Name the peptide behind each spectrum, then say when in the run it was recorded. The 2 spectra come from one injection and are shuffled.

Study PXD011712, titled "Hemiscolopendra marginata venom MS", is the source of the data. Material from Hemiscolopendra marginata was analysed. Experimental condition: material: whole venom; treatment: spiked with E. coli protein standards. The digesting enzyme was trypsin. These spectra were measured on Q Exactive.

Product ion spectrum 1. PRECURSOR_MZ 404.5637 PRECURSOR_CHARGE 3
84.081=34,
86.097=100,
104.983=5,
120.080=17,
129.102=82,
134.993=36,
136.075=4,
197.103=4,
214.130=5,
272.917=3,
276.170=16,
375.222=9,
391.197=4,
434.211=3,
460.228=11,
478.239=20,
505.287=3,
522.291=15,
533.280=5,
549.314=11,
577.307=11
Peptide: GRYTVIFKDL - 99%
Ions assigned: 84.081 -> imm. K-NH3, 86.097 -> imm. L/I, 120.080 -> imm. F, 136.075 -> imm. Y, 197.103 -> b2-NH3, 214.130 -> b2, 276.170 -> int(FK), 375.222 -> y3, 391.197 -> int(FKD), 460.228 -> b4-H2O, 478.239 -> b4, 522.291 -> y4, 549.314 -> a5, 577.307 -> b5
Retention time: 33.3 min

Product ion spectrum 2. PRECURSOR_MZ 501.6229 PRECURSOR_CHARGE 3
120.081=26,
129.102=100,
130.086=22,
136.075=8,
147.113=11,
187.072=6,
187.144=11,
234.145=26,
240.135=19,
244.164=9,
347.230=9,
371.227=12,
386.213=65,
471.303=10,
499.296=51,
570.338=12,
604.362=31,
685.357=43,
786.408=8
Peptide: RTQLADTLEKISK - 99%
Ions assigned: 129.102 -> y1-H2O, 130.086 -> y1-NH3, 147.113 -> y1, 187.072 -> int(AD), 234.145 -> y2, 347.230 -> y3, 371.227 -> int(LEK), 386.213 -> b3, 471.303 -> a4, 499.296 -> b4, 570.338 -> b5, 604.362 -> y5, 685.357 -> b6, 786.408 -> b7
Retention time: 25.9 min